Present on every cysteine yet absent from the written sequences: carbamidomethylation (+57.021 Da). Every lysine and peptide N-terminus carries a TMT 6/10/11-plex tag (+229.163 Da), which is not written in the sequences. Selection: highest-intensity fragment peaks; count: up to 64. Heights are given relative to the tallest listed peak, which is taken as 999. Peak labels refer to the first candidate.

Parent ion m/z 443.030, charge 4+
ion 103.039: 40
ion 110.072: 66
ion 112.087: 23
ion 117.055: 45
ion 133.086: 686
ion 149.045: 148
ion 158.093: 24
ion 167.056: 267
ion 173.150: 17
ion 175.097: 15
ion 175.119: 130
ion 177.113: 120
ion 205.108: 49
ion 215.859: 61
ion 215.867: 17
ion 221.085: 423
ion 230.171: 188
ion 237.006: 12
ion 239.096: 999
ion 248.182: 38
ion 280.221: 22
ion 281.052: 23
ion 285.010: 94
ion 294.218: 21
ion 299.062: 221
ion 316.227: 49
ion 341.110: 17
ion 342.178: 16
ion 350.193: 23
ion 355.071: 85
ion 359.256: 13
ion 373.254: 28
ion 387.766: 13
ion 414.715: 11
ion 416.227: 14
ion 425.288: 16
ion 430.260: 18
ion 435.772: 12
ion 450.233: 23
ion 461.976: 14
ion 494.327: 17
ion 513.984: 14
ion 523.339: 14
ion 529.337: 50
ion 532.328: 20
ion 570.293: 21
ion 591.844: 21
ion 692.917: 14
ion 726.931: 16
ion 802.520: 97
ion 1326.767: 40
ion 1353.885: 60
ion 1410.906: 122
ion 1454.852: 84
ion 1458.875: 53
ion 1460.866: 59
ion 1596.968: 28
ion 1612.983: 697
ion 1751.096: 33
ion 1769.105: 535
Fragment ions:
1769.105 prec+
230.171 whole tag
175.119 y1+
1410.906 b8+
802.520 b4+
1353.885 b7+
373.254 b3++
158.093 y1-NH3+
112.087 Imm-R-NH3
294.218 b1++
591.844 y10++
342.178 y3-NH3+
416.227 y4+
435.772 y6++
Sequence: KASGPPKGPSR
Est. probability: 0.90
Theoretical neutral mass: 1768.0928 Da
Explained intensity: 21%
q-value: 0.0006
Protein: Cysteine-rich protein 2 (CRIP2, P52943)
Residues: 102-112
Neutral mass: 1768.091 Da
Order not shown by the fragments: A2-S3, P6-K7, P9-S10

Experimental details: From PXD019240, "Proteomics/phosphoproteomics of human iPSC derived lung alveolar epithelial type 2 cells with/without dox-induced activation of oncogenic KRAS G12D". Source organism: Homo sapiens. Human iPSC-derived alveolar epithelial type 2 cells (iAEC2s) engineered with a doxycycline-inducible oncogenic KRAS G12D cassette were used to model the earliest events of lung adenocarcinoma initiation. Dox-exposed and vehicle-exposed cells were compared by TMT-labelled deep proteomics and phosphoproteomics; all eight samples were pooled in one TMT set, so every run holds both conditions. Recorded for this sample: strain: iPSC line with NKX2-1 GFP and SFTPC tdTomato reporters; material: iPSC-derived alveolar epithelial type 2 cells; genotype: doxycycline-inducible KRAS G12D in AAVS1; extract: whole proteome; tmt mix: doxycycline vs vehicle. The protease used was trypsin. Acquired on Q Exactive HF-X. Peaks come from MaxQuant's processed lists, in which most multiply charged fragments are given as 1+.